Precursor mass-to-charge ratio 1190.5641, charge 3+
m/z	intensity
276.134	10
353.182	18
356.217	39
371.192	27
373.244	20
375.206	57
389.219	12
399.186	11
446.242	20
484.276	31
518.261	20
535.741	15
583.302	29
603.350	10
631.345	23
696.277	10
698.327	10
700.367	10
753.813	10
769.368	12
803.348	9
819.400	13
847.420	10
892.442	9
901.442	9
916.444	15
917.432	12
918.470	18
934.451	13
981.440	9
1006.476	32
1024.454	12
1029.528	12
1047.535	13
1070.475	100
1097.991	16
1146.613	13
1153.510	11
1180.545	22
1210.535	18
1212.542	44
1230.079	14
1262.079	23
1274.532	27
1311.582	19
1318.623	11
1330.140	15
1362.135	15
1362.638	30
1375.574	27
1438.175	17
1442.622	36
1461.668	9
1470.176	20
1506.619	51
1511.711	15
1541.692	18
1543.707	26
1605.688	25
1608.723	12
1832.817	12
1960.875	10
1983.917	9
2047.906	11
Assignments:
* 375.206 = y(3) +PMK
* 446.242 = y(4) +A
* 583.302 = y(5) +H
* 698.327 = y(6) +D
* 769.368 = y(7) +A
* 1070.475 = y(10) +PGM[+15.9949]
* 535.741 = y(10)++
* 1274.532 = y(12) +GM[+15.9949]
* 1375.574 = y(13) +T
* 1506.619 = y(14) +M
* 753.813 = y(14)++
* 1605.688 = y(15) +V
* 803.348 = y(15)++
* 1832.817 = y(17) +NL
* 1960.875 = y(19) +GA
* 2047.906 = y(20) +S
* 1024.454 = y(20)++
* 1097.991 = y(21)++ +F
* 1212.542 = y(23)++ +TQ
* 1262.079 = y(24)++ +V
* 1318.623 = y(25)++ +L
* 1362.135 = y(26)++ +S
* 1470.176 = y(28)++ +SE
* 1543.707 = y(29)++ +F
* 356.217 = b(3) +IEL
* 484.276 = b(4) +Q
* 631.345 = b(5) +F
* 847.420 = b(7) +SE
* 934.451 = b(8) +S
* 1047.535 = b(9) +L
* 1146.613 = b(10) +V
* 1006.476 = y(10)-CH4SO
* 1210.535 = y(12)-CH4SO
* 1311.582 = y(13)-CH4SO
* 1442.622 = y(14)-CH4SO
* 1541.692 = y(15)-CH4SO
* 1983.917 = y(20)-CH4SO
* 1153.510 = y(22)-NH3++
* 1180.545 = y(23)-CH4SO++
* 1230.079 = y(24)-CH4SO++
* 1330.140 = y(26)-CH4SO++
* 1438.175 = y(28)-CH4SO++
* 1461.668 = y(28)-NH3++
* 1511.711 = y(29)-CH4SO++
* 700.367 = b(6)-H2O
* 916.444 = b(8)-H2O
* 917.432 = b(8)-NH3
* 1029.528 = b(9)-H2O
* 603.350 = a(5)
* 276.134 = int. QF
* 353.182 = int. ELQ-H2O
* 371.192 = int. ELQ
* 389.219 = int. LQF
* 518.261 = int. ELQF
* 1362.638 = y(26)++ isotope
Top candidate: IELQFSESLVTQFSGANLVMTGM[+15.9949]PGM[+15.9949]ADHAPMK
Assignment confidence: 99%
Mods: oxidation on M23 and oxidation on M26
Taxon: Cupriavidus necator
Measured neutral mass: 3568.670 Da

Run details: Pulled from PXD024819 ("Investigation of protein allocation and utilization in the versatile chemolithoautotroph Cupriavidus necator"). Organism: Cupriavidus necator H16. Sample conditions: strain: H16 (DSM 428); genome: GCA_000009285.2; material: whole cells; setting: chemostat steady state; medium: minimal medium, ammonium limitation (fructose carbon source); dilution rate: 0.20 per hour. Digestion protease: trypsin. These are HCD spectra acquired on Q Exactive HF.